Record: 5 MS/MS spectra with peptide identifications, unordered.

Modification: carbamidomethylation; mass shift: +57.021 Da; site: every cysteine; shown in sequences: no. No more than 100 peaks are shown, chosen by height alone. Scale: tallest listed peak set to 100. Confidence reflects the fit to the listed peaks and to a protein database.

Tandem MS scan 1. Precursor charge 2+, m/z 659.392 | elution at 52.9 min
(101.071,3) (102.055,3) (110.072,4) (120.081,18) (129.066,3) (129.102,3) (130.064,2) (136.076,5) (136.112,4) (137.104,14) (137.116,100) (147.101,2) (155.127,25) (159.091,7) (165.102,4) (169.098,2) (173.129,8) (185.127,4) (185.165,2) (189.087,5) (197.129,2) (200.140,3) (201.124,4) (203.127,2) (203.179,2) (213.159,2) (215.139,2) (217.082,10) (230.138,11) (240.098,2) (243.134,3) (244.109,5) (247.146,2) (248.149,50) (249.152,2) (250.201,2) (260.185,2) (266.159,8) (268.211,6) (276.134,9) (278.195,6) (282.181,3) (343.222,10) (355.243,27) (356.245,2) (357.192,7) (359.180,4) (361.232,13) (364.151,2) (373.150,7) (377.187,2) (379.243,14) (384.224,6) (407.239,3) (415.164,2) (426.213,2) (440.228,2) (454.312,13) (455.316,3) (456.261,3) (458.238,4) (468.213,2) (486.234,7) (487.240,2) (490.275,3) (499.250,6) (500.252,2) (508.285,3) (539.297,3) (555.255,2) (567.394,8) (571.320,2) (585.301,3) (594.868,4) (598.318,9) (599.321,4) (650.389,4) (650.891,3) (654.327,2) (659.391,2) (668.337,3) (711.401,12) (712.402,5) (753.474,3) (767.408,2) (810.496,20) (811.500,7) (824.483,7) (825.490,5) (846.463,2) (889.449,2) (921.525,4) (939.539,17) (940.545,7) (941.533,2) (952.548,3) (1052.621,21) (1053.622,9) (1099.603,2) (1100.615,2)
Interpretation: EK(+8)LEGWLVSIK(+8)
Certainty: 0.99
Runners-up: none in contention
Ion assignments:
102.055,a1
137.116,y1-H2O
155.127,y1
159.091,imm(W)
248.149,b2-H2O
249.152,b2-H2O iso1
250.201,y2-H2O
266.159,b2
268.211,y2
355.243,y3
356.245,y3 iso1
357.192,internal GWL
361.232,b3-H2O
373.150,internal EGW
379.243,b3
454.312,y4
455.316,y4 iso1
456.261,internal GWLV
486.234,internal LEGW
487.240,internal LEGW iso1
490.275,b4-H2O
508.285,b4
567.394,y5
594.868,y10^2
650.389,prec-H2O^2
650.891,prec-H2O^2 iso1
659.391,prec^2
753.474,y6
810.496,y7
811.500,y7 iso1
846.463,b7-H2O
921.525,y8-H2O
939.539,y8
940.545,y8 iso1
1052.621,y9
1053.622,y9 iso1

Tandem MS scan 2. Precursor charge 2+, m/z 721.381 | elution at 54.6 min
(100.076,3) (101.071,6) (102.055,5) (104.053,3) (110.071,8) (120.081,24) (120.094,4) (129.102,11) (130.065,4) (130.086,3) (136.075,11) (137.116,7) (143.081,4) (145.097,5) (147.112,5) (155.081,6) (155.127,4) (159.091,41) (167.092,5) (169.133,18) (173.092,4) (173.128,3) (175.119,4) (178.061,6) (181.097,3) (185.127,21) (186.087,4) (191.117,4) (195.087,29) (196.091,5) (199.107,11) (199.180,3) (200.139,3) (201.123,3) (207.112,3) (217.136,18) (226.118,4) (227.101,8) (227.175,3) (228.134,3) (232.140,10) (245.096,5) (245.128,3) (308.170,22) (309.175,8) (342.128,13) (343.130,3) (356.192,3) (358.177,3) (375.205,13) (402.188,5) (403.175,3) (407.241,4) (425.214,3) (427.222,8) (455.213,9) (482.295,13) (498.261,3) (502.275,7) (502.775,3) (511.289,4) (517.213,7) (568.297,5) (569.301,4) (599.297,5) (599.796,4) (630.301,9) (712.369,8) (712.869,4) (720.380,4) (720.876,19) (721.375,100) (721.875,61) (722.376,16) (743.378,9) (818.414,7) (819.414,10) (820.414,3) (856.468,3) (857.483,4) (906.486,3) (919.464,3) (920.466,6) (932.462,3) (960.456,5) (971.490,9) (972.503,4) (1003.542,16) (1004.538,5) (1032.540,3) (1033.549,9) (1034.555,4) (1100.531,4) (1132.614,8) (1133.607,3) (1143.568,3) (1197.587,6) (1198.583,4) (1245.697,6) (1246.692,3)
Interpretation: FSWPFR(+10)EPVTR(+10)
Certainty: 0.98
Runners-up: none in contention
Ion assignments:
102.055,imm(E)
120.081,imm(F)
159.091,imm(W)
185.127,y1
207.112,a2
403.175,b3-H2O
482.295,y4
502.275,y8-H2O^2
502.775,y8-H2O^2 iso1
511.289,y8^2
712.369,prec-H2O^2
712.869,prec-H2O^2 iso1
721.375,prec^2
721.875,prec^2 iso1
722.376,prec^2 iso2
906.486,y7-H2O
932.462,a7
960.456,b7
1003.542,y8-H2O
1004.538,y8-H2O iso1

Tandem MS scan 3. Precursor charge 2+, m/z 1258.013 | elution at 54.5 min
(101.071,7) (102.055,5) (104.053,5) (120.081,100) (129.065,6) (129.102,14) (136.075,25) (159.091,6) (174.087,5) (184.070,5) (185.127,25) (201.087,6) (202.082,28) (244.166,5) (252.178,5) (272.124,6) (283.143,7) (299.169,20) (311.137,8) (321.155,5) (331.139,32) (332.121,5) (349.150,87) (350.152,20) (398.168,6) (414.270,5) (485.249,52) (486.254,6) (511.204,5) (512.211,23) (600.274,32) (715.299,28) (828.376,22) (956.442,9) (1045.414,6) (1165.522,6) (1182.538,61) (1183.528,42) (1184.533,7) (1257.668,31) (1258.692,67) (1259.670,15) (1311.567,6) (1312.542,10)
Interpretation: NSFYMGTCQDEPEQLDDWNR(+10)
Certainty: 0.99
Runners-up: none in contention
Ion assignments:
101.071,imm(Q)
102.055,imm(E)
104.053,imm(M)
120.081,imm(F)
136.075,imm(Y)
159.091,imm(W)
174.087,a2
184.070,b2-H2O
185.127,y1
202.082,b2
283.143,internal FY-CO
299.169,y2
311.137,internal FY
321.155,a3
331.139,b3-H2O
332.121,b3-NH3
349.150,b3
350.152,b3 iso1
398.168,internal SFY
485.249,y3
486.254,y3 iso1
512.211,b4
600.274,y4
715.299,y5
828.376,y6
956.442,y7
1165.522,y9-NH3
1182.538,y9
1311.567,y10

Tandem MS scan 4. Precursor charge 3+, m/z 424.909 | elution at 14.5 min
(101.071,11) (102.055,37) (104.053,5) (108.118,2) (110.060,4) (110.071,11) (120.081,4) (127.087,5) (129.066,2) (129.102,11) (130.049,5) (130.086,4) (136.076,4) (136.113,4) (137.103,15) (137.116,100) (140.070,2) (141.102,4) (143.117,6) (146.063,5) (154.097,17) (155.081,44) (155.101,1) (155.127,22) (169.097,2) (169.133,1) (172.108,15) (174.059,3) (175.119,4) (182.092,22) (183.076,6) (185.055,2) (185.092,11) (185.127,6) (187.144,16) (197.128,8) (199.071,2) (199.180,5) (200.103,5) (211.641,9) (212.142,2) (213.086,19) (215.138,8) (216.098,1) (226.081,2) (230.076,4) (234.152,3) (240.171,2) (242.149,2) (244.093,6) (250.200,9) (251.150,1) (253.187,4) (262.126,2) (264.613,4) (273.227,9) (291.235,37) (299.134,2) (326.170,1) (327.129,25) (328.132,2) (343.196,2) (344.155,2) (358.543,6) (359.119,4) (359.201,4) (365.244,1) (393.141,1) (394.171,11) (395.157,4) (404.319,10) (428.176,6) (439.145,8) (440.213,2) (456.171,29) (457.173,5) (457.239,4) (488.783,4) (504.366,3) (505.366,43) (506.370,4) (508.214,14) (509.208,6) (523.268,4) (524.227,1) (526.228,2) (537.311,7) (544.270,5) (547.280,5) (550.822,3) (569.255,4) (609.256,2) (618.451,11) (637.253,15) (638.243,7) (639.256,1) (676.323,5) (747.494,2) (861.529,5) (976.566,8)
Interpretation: QAPDNEITIK(+8)K(+8)
Certainty: 0.99
Runners-up: none in contention
Ion assignments:
101.071,a1
102.055,imm(E)
137.116,y1-H2O
155.127,y1
172.108,a2
182.092,b2-H2O
183.076,b2-NH3
200.103,b2
253.187,y4^2
273.227,y2-H2O
291.235,y2
327.129,internal PDN
328.132,internal PDN iso1
358.543,y9^3
359.119,internal DNE
365.244,y6-H2O^2
394.171,b4-H2O
395.157,b4-NH3
404.319,y3
456.171,internal PDNE
457.173,internal PDNE iso1
488.783,y8^2
505.366,y4
506.370,y4 iso1
508.214,b5-H2O
526.228,b5
537.311,y9^2
569.255,internal PDNEI
618.451,y5
637.253,b6-H2O
638.243,b6-NH3
747.494,y6
861.529,y7
976.566,y8

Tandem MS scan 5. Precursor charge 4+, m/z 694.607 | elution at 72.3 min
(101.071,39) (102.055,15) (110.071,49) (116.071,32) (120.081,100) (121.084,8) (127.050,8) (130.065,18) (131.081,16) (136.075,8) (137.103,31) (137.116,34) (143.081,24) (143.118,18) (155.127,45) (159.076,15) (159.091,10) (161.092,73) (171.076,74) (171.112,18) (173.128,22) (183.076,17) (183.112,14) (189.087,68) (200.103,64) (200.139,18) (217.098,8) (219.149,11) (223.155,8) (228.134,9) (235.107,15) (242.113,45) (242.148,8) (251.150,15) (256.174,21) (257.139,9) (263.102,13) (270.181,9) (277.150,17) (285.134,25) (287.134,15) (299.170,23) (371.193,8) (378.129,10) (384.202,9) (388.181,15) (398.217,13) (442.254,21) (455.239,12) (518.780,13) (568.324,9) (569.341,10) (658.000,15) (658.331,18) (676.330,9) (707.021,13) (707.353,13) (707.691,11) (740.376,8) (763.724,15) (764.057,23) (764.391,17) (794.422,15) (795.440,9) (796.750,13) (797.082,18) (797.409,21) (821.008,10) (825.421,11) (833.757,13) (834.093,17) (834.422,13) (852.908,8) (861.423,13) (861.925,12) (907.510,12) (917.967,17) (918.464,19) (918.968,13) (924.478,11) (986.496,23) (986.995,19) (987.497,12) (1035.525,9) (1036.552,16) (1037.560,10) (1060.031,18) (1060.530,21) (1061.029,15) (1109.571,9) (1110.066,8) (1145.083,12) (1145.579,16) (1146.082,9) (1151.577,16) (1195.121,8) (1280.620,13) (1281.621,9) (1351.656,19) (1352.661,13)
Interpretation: TSAQVAVFHLQEIAEDELAR(+10)DWTK(+8)
Certainty: 0.99
Runners-up: none in contention
Ion assignments:
101.071,imm(Q)
102.055,imm(E)
110.071,imm(H)
120.081,imm(F)
121.084,imm(F) iso1
131.081,internal SA-CO
137.116,y1-H2O
143.118,internal VA-CO
155.127,y1
159.076,internal SA
159.091,imm(W)
161.092,a2
171.076,b2-H2O
171.112,internal VA
189.087,b2
200.103,internal AQ
200.139,internal QV-CO
223.155,internal HL-CO
228.134,internal QV
242.113,b3-H2O
242.148,internal LQ
251.150,internal HL
256.174,y2
257.139,internal FH-CO
270.181,internal VAV
285.134,internal FH
287.134,internal SAQ
299.170,internal AQV
371.193,internal LQE
384.202,internal VFH
388.181,b4
398.217,internal FHL
442.254,y3
455.239,internal AVFH
518.780,y8^2
658.000,y16^3
658.331,y16^3 iso1
676.330,y11^2
707.021,y17^3
707.353,y17^3 iso1
707.691,y17^3 iso2
763.724,y19^3
764.057,y19^3 iso1
764.391,y19^3 iso2
794.422,y6
796.750,y20^3
797.082,y20^3 iso1
861.423,y14^2
861.925,y14^2 iso1
907.510,y7
917.967,y15^2
918.464,y15^2 iso1
918.968,y15^2 iso2
986.496,y16^2
986.995,y16^2 iso1
987.497,y16^2 iso2
1036.552,y8
1037.560,y8 iso1
1060.031,y17^2
1060.530,y17^2 iso1
1061.029,y17^2 iso2
1109.571,y18^2
1110.066,y18^2 iso1
1145.083,y19^2
1145.579,y19^2 iso1
1146.082,y19^2 iso2
1151.577,y9
1280.620,y10
1281.621,y10 iso1
1351.656,y11
1352.661,y11 iso1

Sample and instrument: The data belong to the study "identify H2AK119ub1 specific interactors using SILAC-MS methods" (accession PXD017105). In terms of species, the sample is from Homo sapiens. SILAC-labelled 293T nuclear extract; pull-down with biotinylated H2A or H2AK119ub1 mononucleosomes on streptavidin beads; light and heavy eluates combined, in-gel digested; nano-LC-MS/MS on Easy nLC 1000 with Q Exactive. Protein cleavage by trypsin. The instrument in this experiment was Q Exactive; ions were fragmented by HCD.